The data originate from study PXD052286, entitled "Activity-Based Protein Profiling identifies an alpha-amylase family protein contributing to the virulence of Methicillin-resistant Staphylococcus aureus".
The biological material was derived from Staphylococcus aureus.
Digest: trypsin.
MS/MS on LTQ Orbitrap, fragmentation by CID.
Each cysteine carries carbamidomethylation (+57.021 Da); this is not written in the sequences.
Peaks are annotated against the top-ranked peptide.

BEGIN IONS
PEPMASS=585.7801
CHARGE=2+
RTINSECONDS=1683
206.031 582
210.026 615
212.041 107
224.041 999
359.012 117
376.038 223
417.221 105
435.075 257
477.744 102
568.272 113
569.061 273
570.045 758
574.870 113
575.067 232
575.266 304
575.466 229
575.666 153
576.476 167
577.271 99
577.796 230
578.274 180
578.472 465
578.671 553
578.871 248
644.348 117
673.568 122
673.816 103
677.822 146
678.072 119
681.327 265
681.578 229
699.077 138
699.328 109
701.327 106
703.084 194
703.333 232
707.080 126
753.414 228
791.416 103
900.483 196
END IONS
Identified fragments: y3 +NQR at 417.221; y5 +NI at 644.348; y6 +F at 791.416; y7^2 +Y at 477.744; precursor-17^2 at 577.271
Best hit: DTYFNINQR (0.90)
Precursor error: -0.8 ppm; Share of listed intensity explained: 5%; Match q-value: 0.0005; Precursor neutral mass: 1169.546 Da; Order taken from the database: D1-T2, N5-I6, N7-R9